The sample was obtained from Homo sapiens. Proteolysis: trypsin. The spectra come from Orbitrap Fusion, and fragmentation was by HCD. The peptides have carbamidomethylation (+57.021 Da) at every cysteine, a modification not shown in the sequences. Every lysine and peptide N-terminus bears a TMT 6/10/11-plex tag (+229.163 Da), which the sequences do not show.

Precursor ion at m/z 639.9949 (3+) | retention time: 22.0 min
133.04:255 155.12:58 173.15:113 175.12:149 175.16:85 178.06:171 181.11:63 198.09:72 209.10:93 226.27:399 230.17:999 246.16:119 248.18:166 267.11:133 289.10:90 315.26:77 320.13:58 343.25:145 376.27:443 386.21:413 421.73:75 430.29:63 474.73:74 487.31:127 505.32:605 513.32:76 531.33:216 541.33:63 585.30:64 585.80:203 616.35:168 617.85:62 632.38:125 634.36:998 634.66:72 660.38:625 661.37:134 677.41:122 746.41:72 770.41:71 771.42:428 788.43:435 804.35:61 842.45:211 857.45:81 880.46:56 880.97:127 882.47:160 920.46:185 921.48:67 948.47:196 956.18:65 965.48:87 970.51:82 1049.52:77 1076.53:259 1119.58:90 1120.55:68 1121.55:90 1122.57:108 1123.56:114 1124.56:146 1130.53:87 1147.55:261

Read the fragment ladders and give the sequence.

With m/z 639.9949 and charge 3+, the precursor has a neutral mass of 1916.963 Da.

The y ions, taken from the C-terminus, build up from water plus a proton (19.018):
y1 376.27: +357.25 = K(+229.16)
y2 505.32: +129.05 = E
y3 634.36: +129.04 = E
y4 771.42: +137.06 = H
y5 842.45: +71.03 = A
y6 970.51: +128.06 = Q
y7 1130.53: +160.02 = C(+57.02)
End of the y ladder to MH+: 787.44 = an open gap

b ions, from the N-terminus, starting at a proton (1.007):
b1 343.25: +342.24 = L/I with the terminal +229.16
b2 430.29: +87.04 = S
b3 531.33: +101.04 = T
b4 660.38: +129.05 = E
b5 788.43: +128.05 = Q
b6 948.47: +160.04 = C(+57.02)
b7 1076.53: +128.06 = Q
b8 1147.55: +71.02 = A

The peptide comes out as LSTEQCQAHEEK, calculated mass 1916.967 Da. The ladders do not distinguish L from I.

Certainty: 99%
Assignments:
| m/z | ion |
|---|---|
| 376.27 | y1 |
| 505.32 | y2 |
| 634.36 | y3 |
| 771.42 | y4 |
| 386.21 | y4++ |
| 842.45 | y5 |
| 421.73 | y5++ |
| 970.51 | y6 |
| 1130.53 | y7 |
| 343.25 | b1 |
| 430.29 | b2 |
| 531.33 | b3 |
| 660.38 | b4 |
| 788.43 | b5 |
| 948.47 | b6 |
| 1076.53 | b7 |
| 1147.55 | b8 |
| 487.31 | y2-H2O |
| 616.35 | y3-H2O |
| 513.32 | b3-H2O |
| 770.41 | b5-H2O |
| 315.26 | a1 |
| 632.38 | a4 |
| 920.46 | a6 |
| 181.11 | internal-AH-CO |
| 209.10 | internal-AH |
| 267.11 | internal-HE |
| 289.10 | internal-QC |
| 133.04 | immonium C(cam) |
| 230.17 | cleaved tag |